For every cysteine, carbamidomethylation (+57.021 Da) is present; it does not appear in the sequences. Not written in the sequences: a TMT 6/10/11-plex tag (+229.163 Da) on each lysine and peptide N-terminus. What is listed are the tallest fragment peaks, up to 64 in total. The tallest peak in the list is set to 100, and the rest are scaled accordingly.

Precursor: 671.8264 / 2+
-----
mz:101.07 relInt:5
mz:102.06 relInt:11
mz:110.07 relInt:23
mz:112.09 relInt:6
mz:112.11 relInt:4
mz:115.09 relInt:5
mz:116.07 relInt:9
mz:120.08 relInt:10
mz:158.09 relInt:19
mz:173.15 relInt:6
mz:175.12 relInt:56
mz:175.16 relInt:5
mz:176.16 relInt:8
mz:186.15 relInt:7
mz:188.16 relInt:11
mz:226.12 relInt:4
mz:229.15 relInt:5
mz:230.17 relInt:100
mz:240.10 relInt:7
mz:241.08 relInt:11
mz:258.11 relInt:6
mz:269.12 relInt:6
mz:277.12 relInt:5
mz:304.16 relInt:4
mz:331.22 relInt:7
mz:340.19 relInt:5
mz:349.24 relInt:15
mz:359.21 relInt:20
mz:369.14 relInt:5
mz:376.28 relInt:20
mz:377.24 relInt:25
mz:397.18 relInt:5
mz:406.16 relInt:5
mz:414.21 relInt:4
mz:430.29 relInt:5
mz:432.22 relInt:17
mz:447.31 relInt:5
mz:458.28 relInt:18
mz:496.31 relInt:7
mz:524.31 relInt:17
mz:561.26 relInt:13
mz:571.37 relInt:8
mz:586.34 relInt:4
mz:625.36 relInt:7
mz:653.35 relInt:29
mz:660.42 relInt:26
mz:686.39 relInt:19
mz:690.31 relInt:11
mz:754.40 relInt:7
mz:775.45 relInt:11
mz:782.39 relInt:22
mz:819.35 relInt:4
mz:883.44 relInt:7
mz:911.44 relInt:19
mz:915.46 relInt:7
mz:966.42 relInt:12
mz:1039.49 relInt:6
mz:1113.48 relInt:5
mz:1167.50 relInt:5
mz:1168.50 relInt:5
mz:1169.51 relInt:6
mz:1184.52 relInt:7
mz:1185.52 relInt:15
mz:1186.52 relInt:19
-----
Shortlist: {"FFEEEQER": "confident, 99%"}
Modifications: only the fixed ones | Molecular formula: C57[13C]4H88N13[15N]O20 | Matched intensity: 56% | Bond coverage: 7 of 7 | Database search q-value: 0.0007
Explained peaks:
-----
mz:101.07 relInt:5 ann:immonium Q
mz:102.06 relInt:11 ann:immonium E
mz:110.07 relInt:23 ann:unknown
mz:112.09 relInt:6 ann:immonium R-NH3
mz:112.11 relInt:4 ann:unknown
mz:115.09 relInt:5 ann:unknown
mz:116.07 relInt:9 ann:unknown
mz:120.08 relInt:10 ann:immonium F
mz:158.09 relInt:19 ann:y1-NH3
mz:173.15 relInt:6 ann:unknown
mz:175.12 relInt:56 ann:y1
mz:175.16 relInt:5 ann:unknown
mz:176.16 relInt:8 ann:unknown
mz:186.15 relInt:7 ann:unknown
mz:188.16 relInt:11 ann:unknown
mz:226.12 relInt:4 ann:unknown
mz:229.15 relInt:5 ann:unknown
mz:230.17 relInt:100 ann:intact tag
mz:240.10 relInt:7 ann:unknown
mz:241.08 relInt:11 ann:unknown
mz:258.11 relInt:6 ann:unknown
mz:269.12 relInt:6 ann:unknown
mz:277.12 relInt:5 ann:unknown
mz:304.16 relInt:4 ann:y2
mz:331.22 relInt:7 ann:unknown
mz:340.19 relInt:5 ann:unknown
mz:349.24 relInt:15 ann:a1
mz:359.21 relInt:20 ann:unknown
mz:369.14 relInt:5 ann:unknown
mz:376.28 relInt:20 ann:unknown
mz:377.24 relInt:25 ann:b1
mz:397.18 relInt:5 ann:unknown
mz:406.16 relInt:5 ann:int(FEE)
mz:414.21 relInt:4 ann:y3-H2O
mz:430.29 relInt:5 ann:unknown
mz:432.22 relInt:17 ann:y3
mz:447.31 relInt:5 ann:unknown
mz:458.28 relInt:18 ann:unknown
mz:496.31 relInt:7 ann:a2
mz:524.31 relInt:17 ann:b2
mz:561.26 relInt:13 ann:y4
mz:571.37 relInt:8 ann:unknown
mz:586.34 relInt:4 ann:unknown
mz:625.36 relInt:7 ann:a3
mz:653.35 relInt:29 ann:b3
mz:660.42 relInt:26 ann:unknown
mz:686.39 relInt:19 ann:unknown
mz:690.31 relInt:11 ann:y5
mz:754.40 relInt:7 ann:a4
mz:775.45 relInt:11 ann:unknown
mz:782.39 relInt:22 ann:b4
mz:819.35 relInt:4 ann:y6
mz:883.44 relInt:7 ann:a5
mz:911.44 relInt:19 ann:b5
mz:915.46 relInt:7 ann:unknown
mz:966.42 relInt:12 ann:y7
mz:1039.49 relInt:6 ann:b6
mz:1113.48 relInt:5 ann:unknown
mz:1167.50 relInt:5 ann:unknown
mz:1168.50 relInt:5 ann:unknown
mz:1169.51 relInt:6 ann:unknown
mz:1184.52 relInt:7 ann:unknown
mz:1185.52 relInt:15 ann:unknown
mz:1186.52 relInt:19 ann:unknown
-----

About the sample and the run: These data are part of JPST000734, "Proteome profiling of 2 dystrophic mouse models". The material is from Mus musculus. Sample details: strain: C57BL/6 background; material: tibialis anterior muscle; health: mixed: healthy and Duchenne muscular dystrophy models; multiplexed genotypes: wild type, mdx, mdx52 (3 mice each); fraction: IEF fraction 25. Peptides were generated by digestion with trypsin. Acquired on Q Exactive with HCD.